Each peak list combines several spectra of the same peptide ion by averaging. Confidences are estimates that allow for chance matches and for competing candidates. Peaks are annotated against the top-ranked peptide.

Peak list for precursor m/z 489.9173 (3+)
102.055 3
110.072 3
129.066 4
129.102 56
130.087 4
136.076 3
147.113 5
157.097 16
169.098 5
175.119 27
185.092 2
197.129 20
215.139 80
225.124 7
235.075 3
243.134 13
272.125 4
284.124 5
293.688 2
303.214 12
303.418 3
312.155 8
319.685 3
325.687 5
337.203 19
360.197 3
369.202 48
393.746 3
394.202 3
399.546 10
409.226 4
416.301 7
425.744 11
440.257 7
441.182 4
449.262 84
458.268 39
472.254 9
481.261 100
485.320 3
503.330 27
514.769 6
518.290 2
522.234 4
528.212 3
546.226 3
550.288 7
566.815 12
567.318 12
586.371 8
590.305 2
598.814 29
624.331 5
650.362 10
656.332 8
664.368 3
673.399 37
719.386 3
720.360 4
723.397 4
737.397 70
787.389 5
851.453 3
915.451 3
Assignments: 175.12 [y1] | 522.23 [y4] | 787.39 [y6] | 394.20 [y6 2+] | 915.45 [y7] | 514.77 [y8 2+] | 550.29 [y9 2+] | 598.81 [y10 2+] | 399.55 [y10 3+] | 656.33 [y11 2+] | 157.10 [b2] | 272.13 [b3] | 723.40 [y6-CH4SO] | 851.45 [y7-CH4SO] | 518.29 [y9-CH4SO 2+] | 566.82 [y10-CH4SO 2+] | 590.31 [y10-NH3 2+] | 624.33 [y11-CH4SO 2+] | 129.10 [a2] | 102.06 [imm. E] | 110.07 [imm. H] | 567.32 [y10-CH4SO 2+ M+1]
Proposed sequence: GVDPALQHKAM(+15.99)ER - near certain, 99%
Elemental formula: C61H102N20O20S; Calculated monoisotopic mass: 1466.7300 Da; Explained intensity: 24%; Cleavages seen: 8 of 12; Protein's organism: Escherichia coli; Stretches of unproven order: G1-V2, H8-K9, A10-E12

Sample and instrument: Derived from Escherichia coli. Ion dissociation was performed by HCD.